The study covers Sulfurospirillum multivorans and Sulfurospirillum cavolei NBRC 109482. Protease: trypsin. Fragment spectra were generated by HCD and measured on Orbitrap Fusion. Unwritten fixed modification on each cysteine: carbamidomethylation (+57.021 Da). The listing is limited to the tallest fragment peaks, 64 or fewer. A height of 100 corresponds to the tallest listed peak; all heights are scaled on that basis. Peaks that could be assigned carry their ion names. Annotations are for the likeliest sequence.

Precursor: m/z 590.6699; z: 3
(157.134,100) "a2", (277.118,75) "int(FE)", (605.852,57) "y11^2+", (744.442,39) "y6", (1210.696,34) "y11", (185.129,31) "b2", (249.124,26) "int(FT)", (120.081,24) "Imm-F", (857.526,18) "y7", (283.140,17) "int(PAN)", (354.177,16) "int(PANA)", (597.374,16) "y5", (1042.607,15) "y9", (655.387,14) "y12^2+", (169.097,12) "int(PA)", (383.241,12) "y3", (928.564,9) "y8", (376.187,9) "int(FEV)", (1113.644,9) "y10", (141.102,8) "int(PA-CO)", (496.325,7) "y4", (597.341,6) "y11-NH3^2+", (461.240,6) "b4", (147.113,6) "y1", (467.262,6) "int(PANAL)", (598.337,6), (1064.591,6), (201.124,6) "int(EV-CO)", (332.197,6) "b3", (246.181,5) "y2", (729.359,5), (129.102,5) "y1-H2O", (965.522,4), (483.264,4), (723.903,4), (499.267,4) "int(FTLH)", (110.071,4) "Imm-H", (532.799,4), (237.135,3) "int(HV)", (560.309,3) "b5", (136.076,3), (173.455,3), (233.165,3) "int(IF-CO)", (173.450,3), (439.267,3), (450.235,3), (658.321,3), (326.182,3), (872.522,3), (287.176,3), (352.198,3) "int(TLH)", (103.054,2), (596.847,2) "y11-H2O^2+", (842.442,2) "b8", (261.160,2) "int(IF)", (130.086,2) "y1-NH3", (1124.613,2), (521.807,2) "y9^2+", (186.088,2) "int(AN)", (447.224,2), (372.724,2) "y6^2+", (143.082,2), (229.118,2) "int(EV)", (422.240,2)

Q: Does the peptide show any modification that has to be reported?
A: No, there is none to report.

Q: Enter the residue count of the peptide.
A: It has 16 residues.

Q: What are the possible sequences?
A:
1) AIFEVPANALFTLHVK [almost certain, 99%]